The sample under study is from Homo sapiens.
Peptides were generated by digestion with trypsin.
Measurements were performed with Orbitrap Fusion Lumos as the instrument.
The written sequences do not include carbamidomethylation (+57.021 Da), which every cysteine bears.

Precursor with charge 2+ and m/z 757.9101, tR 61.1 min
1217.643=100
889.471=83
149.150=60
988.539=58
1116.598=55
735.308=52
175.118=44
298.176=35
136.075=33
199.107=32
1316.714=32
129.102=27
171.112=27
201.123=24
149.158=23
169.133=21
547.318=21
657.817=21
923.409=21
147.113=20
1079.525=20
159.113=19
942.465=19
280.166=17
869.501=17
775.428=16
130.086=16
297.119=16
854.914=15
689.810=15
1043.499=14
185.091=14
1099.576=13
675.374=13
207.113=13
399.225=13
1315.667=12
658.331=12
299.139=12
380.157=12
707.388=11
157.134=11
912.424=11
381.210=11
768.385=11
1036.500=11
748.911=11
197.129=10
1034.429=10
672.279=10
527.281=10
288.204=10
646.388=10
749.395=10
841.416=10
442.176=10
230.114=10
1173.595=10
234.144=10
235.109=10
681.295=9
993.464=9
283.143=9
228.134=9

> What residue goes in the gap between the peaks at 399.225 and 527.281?
The gap amounts to 128.056; the matching residue is glutamine (Q) at residue mass 128.059.

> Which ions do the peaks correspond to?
{"175.118": "y1", "288.204": "y2", "547.318": "y5", "646.388": "y6", "775.428": "y7", "889.471": "y8", "988.539": "y9", "1116.598": "y10", "1217.643": "y11", "1316.714": "y12", "707.388": "y13++", "199.107": "b2", "298.176": "b3", "399.225": "b4", "527.281": "b5", "1099.576": "y10-NH3", "280.166": "b3-H2O", "381.210": "b4-H2O", "171.112": "a2", "748.911": "p-H2O++", "749.395": "p-NH3++", "169.133": "int(PV-CO)", "197.129": "int(PV)", "201.123": "int(VT)", "228.134": "int(QV)", "230.114": "int(TQ)"}

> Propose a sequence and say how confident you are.
TPVTQVNEVTGTLR
Posterior probability: 99%

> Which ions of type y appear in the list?
y1, y2, y5, y6, y7, y8, y9, y10, y11, y12 and y13.

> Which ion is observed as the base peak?
Peak m/z 1217.643 -> y11: the last 11 residues (TQVNEVTGTLR), charge 1+.

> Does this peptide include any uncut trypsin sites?
Missed sites: 0.